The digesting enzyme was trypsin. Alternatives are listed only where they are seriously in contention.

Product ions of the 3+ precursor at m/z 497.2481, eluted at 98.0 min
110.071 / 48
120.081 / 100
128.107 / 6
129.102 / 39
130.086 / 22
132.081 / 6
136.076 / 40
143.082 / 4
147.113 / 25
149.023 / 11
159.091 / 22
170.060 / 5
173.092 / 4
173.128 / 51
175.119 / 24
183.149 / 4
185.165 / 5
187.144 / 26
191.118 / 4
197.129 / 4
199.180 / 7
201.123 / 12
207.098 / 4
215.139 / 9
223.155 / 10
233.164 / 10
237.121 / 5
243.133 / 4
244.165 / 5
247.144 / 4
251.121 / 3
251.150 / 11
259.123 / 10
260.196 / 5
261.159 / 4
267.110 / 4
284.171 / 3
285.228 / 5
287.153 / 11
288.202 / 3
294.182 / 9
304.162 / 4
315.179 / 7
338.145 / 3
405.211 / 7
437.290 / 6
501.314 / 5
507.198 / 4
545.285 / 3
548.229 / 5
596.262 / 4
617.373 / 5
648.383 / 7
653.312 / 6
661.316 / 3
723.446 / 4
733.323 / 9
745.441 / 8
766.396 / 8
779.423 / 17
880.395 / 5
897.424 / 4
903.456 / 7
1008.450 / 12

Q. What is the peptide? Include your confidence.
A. {"TVWAEHLTEEFK": 0.99}

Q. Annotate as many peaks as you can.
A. 147.113 is y1 | 294.182 is y2 | 653.312 is y5 | 766.396 is y6 | 903.456 is y7 | 201.123 is b2 | 129.102 is y1-18 | 130.086 is y1-17 | 405.211 is y3-18 | 173.128 is a2 | 187.144 is LT-28 internal | 197.129 is LT-18 internal | 215.139 is LT internal | 223.155 is HL-28 internal | 251.150 is HL internal | 267.110 is EH internal | 338.145 is AEH internal | 110.071 is immonium H | 120.081 is immonium F | 159.091 is immonium W

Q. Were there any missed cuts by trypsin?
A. None present.